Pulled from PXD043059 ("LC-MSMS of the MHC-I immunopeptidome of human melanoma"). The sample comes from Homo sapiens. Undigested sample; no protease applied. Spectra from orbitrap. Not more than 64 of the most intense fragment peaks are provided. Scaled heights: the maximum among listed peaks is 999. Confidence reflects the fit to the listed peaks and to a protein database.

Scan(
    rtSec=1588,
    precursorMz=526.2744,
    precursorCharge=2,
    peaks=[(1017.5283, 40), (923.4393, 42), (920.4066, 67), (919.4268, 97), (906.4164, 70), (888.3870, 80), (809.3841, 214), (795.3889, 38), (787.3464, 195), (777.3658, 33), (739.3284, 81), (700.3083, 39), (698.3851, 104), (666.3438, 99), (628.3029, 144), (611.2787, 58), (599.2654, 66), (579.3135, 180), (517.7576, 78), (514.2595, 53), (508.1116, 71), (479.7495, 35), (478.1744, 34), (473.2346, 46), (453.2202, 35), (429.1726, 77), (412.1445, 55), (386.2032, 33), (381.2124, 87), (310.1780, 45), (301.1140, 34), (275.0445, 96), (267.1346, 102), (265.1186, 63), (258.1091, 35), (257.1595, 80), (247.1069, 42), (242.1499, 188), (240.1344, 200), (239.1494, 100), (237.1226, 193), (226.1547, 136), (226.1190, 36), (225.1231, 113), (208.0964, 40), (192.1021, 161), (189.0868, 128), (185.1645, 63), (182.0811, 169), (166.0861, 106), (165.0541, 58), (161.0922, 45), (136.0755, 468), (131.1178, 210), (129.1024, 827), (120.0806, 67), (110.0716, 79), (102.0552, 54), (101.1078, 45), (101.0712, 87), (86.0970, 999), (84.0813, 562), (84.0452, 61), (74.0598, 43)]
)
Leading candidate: KQESPKSTF [very strong]
Modified residues: none
Molecular formula: C46H74N12O16
Calculated monoisotopic mass: 1050.5346 Da
Error: -0.3 ppm
Intensity explained: 31%
Bond coverage: 7 of 8
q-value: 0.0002
Protein match: PHD finger protein 3 (PHF3, Q92576)
Precursor neutral mass: 1050.534 Da
Ions assigned: Imm-T = 74.06 | Imm-E-H2O = 84.05 | Imm-K-NH3 = 84.08 | Imm-Q = 101.07 | a1 = 101.11 | Imm-E = 102.06 | Imm-F = 120.08 | y1 = 166.09 | b4++ = 237.12 | b2-H2O = 239.15 | b2-NH3 = 240.13 | b2 = 257.16 | y2 = 267.13 | b3 = 386.20 | y8-H2O++ = 453.22 | b4 = 473.23 | precursor-NH3++ = 517.76 | y5 = 579.31 | y6 = 666.34 | b6 = 698.39 | y7-H2O = 777.37 | y7 = 795.39 | y8-NH3 = 906.42 | y8 = 923.44